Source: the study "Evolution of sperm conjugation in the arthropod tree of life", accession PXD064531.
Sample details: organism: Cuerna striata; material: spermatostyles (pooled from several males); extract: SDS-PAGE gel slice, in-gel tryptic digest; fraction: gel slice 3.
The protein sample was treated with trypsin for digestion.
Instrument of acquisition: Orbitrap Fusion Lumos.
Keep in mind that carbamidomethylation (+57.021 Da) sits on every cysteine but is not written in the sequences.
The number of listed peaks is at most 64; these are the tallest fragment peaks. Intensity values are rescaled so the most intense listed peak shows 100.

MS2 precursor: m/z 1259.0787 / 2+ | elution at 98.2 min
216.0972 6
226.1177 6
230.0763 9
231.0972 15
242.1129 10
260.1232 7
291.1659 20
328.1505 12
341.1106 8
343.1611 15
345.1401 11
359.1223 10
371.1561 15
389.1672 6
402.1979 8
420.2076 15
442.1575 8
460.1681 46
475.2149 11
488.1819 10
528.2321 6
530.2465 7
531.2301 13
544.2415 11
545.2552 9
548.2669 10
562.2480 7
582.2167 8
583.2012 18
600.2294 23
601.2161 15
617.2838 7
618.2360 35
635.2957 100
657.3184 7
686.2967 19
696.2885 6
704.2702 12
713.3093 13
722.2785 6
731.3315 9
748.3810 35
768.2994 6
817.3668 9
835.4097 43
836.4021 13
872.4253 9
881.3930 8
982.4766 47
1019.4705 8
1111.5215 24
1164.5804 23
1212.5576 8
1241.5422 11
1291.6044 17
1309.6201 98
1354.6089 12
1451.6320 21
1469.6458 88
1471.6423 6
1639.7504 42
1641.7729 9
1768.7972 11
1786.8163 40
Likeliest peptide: SATENDIFGICPTEFSISQEGSK
Assignment confidence: 0.99
Monoisotopic mass: 2516.1377 Da | Error: +2.0 ppm | Cleavages seen: 16 of 22 | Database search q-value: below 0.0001 | Precursor neutral mass: 2516.143 Da | Order not shown by the fragments: S1-T3, N5-D6, G9-I10, G21-K23
Interpreted peaks: int SQ (216.0972), int ND (230.0763), int TE (231.0972), b3-H2O+ (242.1129), b3+ (260.1232), y3+ (291.1659), int PTE (328.1505), int NDI (343.1611), int TEN (345.1401), b4-H2O+ (371.1561), b4+ (389.1672), y4-H2O+ (402.1979), y4+ (420.2076), int TEND (460.1681), int PTEF (475.2149), int CPTE (488.1819), y5-H2O+ (530.2465), y5+ (548.2669), int PTEFS (562.2480), b6-H2O+ (600.2294), b6-NH3+ (601.2161), y6-H2O+ (617.2838), b6+ (618.2360), y6+ (635.2957), b7-H2O+ (713.3093), b7+ (731.3315), y7+ (748.3810), y8+ (835.4097), y9+ (982.4766), y10+ (1111.5215), y11+ (1212.5576), y12-H2O+ (1291.6044), y12+ (1309.6201), y13-H2O+ (1451.6320), y13+ (1469.6458), y15+ (1639.7504), y16-H2O+ (1768.7972), y16+ (1786.8163)